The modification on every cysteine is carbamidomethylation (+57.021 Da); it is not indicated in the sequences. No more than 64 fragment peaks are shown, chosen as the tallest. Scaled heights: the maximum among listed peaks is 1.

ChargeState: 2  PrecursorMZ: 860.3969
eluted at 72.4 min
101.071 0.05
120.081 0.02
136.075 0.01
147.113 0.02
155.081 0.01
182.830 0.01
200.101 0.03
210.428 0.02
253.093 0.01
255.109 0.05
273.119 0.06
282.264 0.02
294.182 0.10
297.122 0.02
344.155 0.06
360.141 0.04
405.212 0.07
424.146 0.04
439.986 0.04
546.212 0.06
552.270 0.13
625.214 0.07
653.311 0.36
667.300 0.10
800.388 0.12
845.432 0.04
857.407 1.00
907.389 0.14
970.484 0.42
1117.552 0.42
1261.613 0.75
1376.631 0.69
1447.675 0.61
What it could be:
1. GSQADGSFLGFTEEFK (secure)
PTMs: none
Elemental formula: C77H110N18O27
Backbone bonds with an ion: 11 of 15
Measured neutral mass: 1718.779 Da
Specificity: one end was not made by the enzyme
Residues whose order the peaks leave open: G1-Q3, G6-S7
Marked peaks: y1 147.113, y2 294.182, y4 552.270, y5 653.311, y6 800.388, y7 857.407, y8 970.484, y9 1117.552, y11 1261.613, y12 1376.631, y13 1447.675, b3 273.119, b4 344.155, y3-H2O 405.212, b3-H2O 255.109, internal-QA 200.101, internal-TEE 360.141, imm(Q) 101.071, imm(F) 120.081

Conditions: This one is from Chlamydomonas reinhardtii. The sample: material: cells, membrane-enriched pellet; treatment: UV-B; time: 16 h; medium: High Salt Medium. Digestion protease: trypsin. Data were collected on Q Exactive HF.